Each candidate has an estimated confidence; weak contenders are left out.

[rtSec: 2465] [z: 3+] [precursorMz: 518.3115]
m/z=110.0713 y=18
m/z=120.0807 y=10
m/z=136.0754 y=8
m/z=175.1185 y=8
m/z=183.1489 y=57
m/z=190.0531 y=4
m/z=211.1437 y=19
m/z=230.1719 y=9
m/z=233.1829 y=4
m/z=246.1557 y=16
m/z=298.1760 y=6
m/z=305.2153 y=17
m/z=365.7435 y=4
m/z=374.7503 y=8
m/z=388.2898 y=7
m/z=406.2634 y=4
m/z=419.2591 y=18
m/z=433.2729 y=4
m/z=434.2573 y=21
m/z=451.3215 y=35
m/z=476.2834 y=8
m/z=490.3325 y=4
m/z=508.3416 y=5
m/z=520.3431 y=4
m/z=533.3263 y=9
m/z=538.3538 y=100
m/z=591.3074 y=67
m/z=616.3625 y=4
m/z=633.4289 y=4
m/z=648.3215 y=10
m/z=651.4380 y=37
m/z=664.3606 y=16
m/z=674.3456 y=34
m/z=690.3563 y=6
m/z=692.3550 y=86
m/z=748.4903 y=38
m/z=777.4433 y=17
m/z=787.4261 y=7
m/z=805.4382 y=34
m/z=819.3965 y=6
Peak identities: [(183.1489, "int. LP-CO"), (211.1437, "int. LP"), (298.1760, "int. PLS"), (305.2153, "cleaved tag"), (365.7435, "y4-H2O^2"), (374.7503, "y4^2"), (419.2591, "b1"), (451.3215, "y1"), (476.2834, "b2"), (520.3431, "y2-H2O"), (538.3538, "y2"), (591.3074, "b3"), (633.4289, "y3-H2O"), (651.4380, "y3"), (664.3606, "a4"), (674.3456, "b4-H2O"), (692.3550, "b4"), (748.4903, "y4"), (777.4433, "a5"), (787.4261, "b5-H2O"), (805.4382, "b5")]
Candidates, best first:
1. (tmtpro)-NGDTLPLSK(tmtpro) (99%)
Chemical formula: C56[13C]14H119N13[15N]4O21
Species: Homo sapiens
Measured neutral mass: 1551.913 Da

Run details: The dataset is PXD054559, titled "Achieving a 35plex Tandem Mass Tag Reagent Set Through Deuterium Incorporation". The origin of the sample is Homo sapiens. Sample details: material: cells. Proteolysis: trypsin. For these spectra the fragmentation method was HCD.